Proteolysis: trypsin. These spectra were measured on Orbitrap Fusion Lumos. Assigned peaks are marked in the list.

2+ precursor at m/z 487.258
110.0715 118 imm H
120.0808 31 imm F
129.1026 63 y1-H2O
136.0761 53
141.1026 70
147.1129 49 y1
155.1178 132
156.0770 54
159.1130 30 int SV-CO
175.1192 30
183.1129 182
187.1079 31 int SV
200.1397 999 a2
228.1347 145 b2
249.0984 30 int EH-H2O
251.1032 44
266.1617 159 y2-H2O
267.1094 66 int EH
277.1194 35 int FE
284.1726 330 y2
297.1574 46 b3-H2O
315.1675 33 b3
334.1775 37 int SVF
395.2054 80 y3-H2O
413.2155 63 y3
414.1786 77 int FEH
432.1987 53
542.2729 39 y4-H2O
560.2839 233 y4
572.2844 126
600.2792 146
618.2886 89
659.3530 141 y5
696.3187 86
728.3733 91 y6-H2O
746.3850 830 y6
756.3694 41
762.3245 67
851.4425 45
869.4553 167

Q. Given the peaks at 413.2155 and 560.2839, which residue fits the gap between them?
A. gap=147.0684; residue=phenylalanine (F); residue mass=147.0684

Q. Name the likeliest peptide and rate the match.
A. NISVFEHK [99%]

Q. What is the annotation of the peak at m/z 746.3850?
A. m/z 746.3850 is due to y6, that is, the last 6 residues (SVFEHK), charge 1+.